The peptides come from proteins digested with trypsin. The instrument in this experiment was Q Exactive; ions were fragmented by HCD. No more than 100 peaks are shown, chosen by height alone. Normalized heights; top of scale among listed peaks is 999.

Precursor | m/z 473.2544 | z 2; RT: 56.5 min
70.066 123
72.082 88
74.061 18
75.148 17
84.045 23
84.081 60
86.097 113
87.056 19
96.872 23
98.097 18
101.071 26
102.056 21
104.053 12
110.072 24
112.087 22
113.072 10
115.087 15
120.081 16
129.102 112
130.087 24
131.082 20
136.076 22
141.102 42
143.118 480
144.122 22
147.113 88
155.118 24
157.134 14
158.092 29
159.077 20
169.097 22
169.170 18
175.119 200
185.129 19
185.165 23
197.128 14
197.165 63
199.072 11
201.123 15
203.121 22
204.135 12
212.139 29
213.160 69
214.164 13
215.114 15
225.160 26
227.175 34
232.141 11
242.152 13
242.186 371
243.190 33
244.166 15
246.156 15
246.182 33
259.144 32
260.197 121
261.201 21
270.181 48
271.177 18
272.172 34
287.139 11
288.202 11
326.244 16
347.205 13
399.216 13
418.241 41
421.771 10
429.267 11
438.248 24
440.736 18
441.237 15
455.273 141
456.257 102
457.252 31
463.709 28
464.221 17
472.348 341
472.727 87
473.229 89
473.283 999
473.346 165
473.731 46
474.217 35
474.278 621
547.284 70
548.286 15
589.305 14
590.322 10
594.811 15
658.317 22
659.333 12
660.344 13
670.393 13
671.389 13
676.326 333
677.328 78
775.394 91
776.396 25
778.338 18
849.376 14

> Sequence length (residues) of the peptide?
8 residues in total.

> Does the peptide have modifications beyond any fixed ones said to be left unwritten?
Yes, modified as follows: carbamidomethylation on the N-terminus.

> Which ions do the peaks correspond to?
- y1, 175.12
- y2, 246.16
- y3, 347.21
- y4, 418.24
- y5, 547.28
- y6, 676.33
- y7, 775.39
- b2, 270.18
- y1-NH3, 158.09
- y6-H2O, 658.32
- a1, 143.12
- a2, 242.19
- Imm-V, 72.08
- Imm-T, 74.06
- Imm-E-H2O, 84.05
- Imm-L/I, 86.10
- Imm-E, 102.06
- Imm-R-NH3, 112.09
- a1 M+1, 144.12
- a2 M+1, 243.19
- y5 M+1, 548.29
- y6 M+1, 677.33
- y7 M+1, 776.40

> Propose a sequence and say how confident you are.
[Carbamidomethyl]-LVEEATAR
Confidence: 85%
Runners-up: something else - 15%

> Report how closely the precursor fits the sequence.
The computed m/z is 473.2536; the error is therefore +1.6 ppm.